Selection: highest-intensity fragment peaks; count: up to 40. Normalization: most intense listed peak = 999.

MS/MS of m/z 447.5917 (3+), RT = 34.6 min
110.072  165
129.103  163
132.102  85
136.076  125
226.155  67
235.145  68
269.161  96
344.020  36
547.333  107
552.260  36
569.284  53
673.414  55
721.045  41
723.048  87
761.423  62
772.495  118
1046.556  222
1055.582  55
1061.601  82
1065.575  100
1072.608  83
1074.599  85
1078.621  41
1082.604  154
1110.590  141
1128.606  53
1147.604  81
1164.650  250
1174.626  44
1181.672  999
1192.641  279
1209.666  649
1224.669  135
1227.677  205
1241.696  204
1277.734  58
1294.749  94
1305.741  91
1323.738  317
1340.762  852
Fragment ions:
y1: 132.102
y2: 269.161
y4: 569.284
y8: 1078.621
y9: 1241.696
b4: 547.333
b6: 772.495
b8: 1072.608
b9: 1209.666
y4-NH3: 552.260
y8-NH3: 1061.601
y9-NH3: 1224.669
b8-NH3: 1055.582
b9-NH3: 1192.641
a2: 235.145
a9: 1181.672
p: 1340.762
immonium H: 110.072
immonium Y: 136.076
Candidates, best first:
- VYRKPKWNHL [0.99]
Mods: none
Theoretical neutral mass: 1339.7513 Da
Error: +1.4 ppm
Intensity explained: 64%
Bond coverage: 6 of 9
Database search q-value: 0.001
Species: Homo sapiens
Neutral mass: 1339.753 Da
Order not shown by the fragments: R3-K4, P5-K6, W7-N8

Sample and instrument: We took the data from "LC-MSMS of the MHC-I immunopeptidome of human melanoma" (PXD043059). Source species: Homo sapiens. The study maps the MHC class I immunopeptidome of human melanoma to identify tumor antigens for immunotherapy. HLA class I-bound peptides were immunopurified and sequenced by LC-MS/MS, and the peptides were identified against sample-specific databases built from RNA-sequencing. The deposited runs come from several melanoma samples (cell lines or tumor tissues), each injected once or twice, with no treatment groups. Experimental condition: extract: MHC class I immunoprecipitated peptides. Data were acquired on peptides that had not been treated with a protease. Data acquired on orbitrap.